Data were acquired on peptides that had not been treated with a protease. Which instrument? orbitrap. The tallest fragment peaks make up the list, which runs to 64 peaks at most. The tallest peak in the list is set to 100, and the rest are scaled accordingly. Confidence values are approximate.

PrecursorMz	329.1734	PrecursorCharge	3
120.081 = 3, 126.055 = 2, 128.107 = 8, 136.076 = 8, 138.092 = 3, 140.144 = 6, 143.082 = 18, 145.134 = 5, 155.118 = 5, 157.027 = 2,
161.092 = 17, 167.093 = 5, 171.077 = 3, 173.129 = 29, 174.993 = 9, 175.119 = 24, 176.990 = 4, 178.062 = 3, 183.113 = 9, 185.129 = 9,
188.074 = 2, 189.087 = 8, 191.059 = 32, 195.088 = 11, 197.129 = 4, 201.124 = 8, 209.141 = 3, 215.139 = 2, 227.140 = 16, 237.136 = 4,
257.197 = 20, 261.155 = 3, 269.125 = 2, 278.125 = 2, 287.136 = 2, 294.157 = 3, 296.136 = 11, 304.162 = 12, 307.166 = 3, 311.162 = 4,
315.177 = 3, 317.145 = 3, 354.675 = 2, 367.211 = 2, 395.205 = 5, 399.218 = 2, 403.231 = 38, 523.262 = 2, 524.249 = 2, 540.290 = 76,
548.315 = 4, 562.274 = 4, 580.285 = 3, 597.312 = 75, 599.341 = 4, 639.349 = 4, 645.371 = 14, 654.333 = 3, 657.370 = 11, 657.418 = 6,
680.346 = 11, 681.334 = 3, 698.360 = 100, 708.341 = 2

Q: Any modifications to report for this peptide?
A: Nope.

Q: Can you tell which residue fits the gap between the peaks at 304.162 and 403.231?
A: Between the peaks lies a gap of 99.069, matching valine (V), for which the residue mass is 99.068.

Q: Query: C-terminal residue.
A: It is arginine (R).

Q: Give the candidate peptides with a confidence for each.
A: STVTGHVER [0.99]

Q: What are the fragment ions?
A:
| m/z | ion |
|---|---|
| 175.119 | y1 |
| 304.162 | y2 |
| 403.231 | y3 |
| 540.290 | y4 |
| 597.312 | y5 |
| 698.360 | y6 |
| 399.218 | y7^2 |
| 189.087 | b2 |
| 287.136 | y2-NH3 |
| 523.262 | y4-NH3 |
| 580.285 | y5-NH3 |
| 680.346 | y6-H2O |
| 681.334 | y6-NH3 |
| 171.077 | b2-H2O |
| 161.092 | a2 |
| 167.093 | int. GH-CO |
| 173.129 | int. TV-CO |
| 183.113 | int. TV-H2O |
| 195.088 | int. GH |
| 201.124 | int. TV |
| 209.141 | int. HV-CO |
| 237.136 | int. HV |
| 278.125 | int. TGH-H2O |
| 294.157 | int. GHV |
| 296.136 | int. TGH |
| 395.205 | int. VTGH |

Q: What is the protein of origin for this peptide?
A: Enhancer of mRNA-decapping protein 4 (EDC4, Q6P2E9), residues 984 to 992.